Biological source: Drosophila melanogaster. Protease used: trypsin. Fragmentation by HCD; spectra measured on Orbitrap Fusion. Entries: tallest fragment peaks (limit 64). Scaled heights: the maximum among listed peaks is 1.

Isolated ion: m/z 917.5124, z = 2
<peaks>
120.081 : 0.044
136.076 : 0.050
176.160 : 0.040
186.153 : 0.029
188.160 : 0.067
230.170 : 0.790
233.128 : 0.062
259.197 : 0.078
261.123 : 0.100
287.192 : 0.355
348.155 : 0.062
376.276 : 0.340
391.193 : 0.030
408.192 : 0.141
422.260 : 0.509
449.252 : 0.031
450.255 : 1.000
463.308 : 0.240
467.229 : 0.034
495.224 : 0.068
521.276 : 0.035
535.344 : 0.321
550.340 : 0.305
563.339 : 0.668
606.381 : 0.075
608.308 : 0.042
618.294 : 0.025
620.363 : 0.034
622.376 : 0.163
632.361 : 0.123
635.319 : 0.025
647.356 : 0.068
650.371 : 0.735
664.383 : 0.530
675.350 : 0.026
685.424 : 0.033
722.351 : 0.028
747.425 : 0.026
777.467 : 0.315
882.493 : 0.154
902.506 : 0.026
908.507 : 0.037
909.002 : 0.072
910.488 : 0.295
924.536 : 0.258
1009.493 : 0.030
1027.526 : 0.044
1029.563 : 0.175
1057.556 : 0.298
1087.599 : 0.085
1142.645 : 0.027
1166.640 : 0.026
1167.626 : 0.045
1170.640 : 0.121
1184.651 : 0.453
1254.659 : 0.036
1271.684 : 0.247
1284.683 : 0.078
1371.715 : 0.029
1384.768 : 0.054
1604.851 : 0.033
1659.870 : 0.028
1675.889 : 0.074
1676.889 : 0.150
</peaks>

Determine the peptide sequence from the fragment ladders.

The 2+ precursor ion, m/z 917.5124, has neutral mass 1833.010 Da.

Beginning at water plus a proton (19.018), read the y ions from the C-terminus:
y1 376.276: +357.258 = K(+229.16)
y2 463.308: +87.032 = S
y3 550.340: +87.032 = S
y4 664.383: +114.043 = N
y5 777.467: +113.084 = L/I
y6 924.536: +147.069 = F
y7 1087.599: +163.063 = Y
y8 1184.651: +97.052 = P
y9 1271.684: +87.033 = S
y10 1384.768: +113.084 = L/I
What remains between the final y ion and the whole peptide (MH+)? 449.25 = a gap that may be G + Y, after taking off the terminal +229.16 (this step gives no order)

b ladder, read from the N-terminal end, beginning with a proton (1.007):
b1 287.192: +286.185 = G with the terminal +229.16
b2 450.255: +163.063 = Y
b3 563.339: +113.084 = L/I
b4 650.371: +87.032 = S
b5 747.425: +97.054 = P
b6 910.488: +163.063 = Y
b7 1057.556: +147.068 = F
b8 1170.640: +113.084 = L/I
b9 1284.683: +114.043 = N
b10 1371.715: +87.032 = S
The gap from the last b ion to the whole peptide (MH+, less water) is 444.29, which corresponds to a gap that may be K(+229.16) + S (this step gives no order)

The spectrum matches (+229.16)-GYISPYFINSSK(+229.16), whose calculated mass is 1833.008 Da. Telling L from I takes more than these masses.

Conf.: very strong, 99%
Peak identities: 450.255: b(2)+; 230.170: intact tag; 650.371: b(4)+; 563.339: b(3)+; 664.383: y(4)+; 422.260: a(2)+; 1184.651: y(8)+; 287.192: b(1)+; 376.276: y(1)+; 535.344: a(3)+; 777.467: y(5)+; 550.340: y(3)+; 1057.556: b(7)+; 910.488: b(6)+; 924.536: y(6)+; 1271.684: y(9)+; 463.308: y(2)+; 1029.563: a(7)+; 622.376: a(4)+; 882.493: a(6)+; 408.192: int PYF; 632.361: b(4)-H2O+; 1170.640: b(8)+; 261.123: int PY; 1087.599: y(7)+; 1284.683: b(9)+; 259.197: a(1)+; 909.002: precursor-NH3++; 647.356: y(4)-NH3+; 495.224: int SPYF; 348.155: int SPY; 233.128: int PY-CO; 1384.768: y(10)+; 136.076: immonium Y; 1167.626: y(8)-NH3+; 120.081: immonium F; 908.507: precursor-H2O++; 1254.659: y(9)-NH3+; 521.276: int PYFI; 1371.715: b(10)+; 722.351: int PYFINS; 1142.645: a(8)+; 1166.640: y(8)-H2O+; 747.425: b(5)+; 635.319: int PYFIN